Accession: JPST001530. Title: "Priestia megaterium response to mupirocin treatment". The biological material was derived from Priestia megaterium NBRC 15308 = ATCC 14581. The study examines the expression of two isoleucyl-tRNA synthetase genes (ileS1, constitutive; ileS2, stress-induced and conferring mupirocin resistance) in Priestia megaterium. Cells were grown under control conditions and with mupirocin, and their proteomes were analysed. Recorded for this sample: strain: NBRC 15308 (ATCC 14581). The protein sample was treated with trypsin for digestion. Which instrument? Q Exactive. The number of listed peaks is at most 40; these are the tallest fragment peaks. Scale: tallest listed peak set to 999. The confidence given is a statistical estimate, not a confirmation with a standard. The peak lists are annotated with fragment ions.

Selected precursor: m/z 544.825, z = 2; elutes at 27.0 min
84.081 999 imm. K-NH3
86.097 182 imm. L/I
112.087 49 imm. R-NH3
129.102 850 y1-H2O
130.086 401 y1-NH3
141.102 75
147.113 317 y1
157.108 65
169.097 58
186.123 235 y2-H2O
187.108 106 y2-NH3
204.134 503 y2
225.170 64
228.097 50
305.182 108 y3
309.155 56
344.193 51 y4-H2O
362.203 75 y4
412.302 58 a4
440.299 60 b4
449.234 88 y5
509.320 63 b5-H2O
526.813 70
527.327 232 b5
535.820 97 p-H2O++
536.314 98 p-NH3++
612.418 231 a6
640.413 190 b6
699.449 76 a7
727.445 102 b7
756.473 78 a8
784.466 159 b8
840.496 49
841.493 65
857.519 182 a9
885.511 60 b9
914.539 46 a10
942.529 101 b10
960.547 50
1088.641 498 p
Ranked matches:
1. RLGLSLSGTGK	low, 50%
2. RLGISLSGTGK	low, 50%
I/L variants: identical fragment masses.
Observed mass: 1087.635 Da